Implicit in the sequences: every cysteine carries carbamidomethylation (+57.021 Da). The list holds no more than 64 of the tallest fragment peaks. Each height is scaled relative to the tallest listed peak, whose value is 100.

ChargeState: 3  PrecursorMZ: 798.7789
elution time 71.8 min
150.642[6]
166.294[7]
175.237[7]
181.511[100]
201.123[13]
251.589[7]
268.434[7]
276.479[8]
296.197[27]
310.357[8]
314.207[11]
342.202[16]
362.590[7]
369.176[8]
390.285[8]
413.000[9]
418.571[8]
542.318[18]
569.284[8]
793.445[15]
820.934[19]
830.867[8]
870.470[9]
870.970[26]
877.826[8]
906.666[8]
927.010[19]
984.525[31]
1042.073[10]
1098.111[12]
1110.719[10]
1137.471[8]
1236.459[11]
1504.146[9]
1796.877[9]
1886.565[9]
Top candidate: ISLLDLVENQPHLALVYLDTK
Assignment confidence: 0.90
Other possibilities: none
Precursor error: -2.4 ppm; Backbone bonds with an ion: 6 of 20; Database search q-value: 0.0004
Peak annotations: 820.934 is y14(2+) | 870.470 is y15(2+) | 927.010 is y16(2+) | 984.525 is y17(2+) | 201.123 is b2 | 314.207 is b3 | 542.318 is b5 | 296.197 is b3-H2O | 342.202 is int LLD

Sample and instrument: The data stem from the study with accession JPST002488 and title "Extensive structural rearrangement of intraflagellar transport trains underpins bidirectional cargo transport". Organism(s): Chlamydomonas reinhardtii. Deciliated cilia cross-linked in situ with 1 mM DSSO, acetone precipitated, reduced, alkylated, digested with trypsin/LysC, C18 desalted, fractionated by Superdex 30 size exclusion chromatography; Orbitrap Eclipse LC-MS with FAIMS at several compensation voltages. Recorded for this sample: strain: CC-4422 (dhc1b-3, mt+); genotype: dhc1b-3 temperature-sensitive dynein-2 heavy chain mutant; material: cilia; treatment: 34 °C for 10 hours, in situ DSSO cross-linking; medium: Tris-acetate-phosphate (TAP); extract: DSSO cross-linked peptides, size exclusion chromatography fraction; fraction: SEC A4. The protease used was trypsin. Analysis was carried out on Orbitrap Eclipse.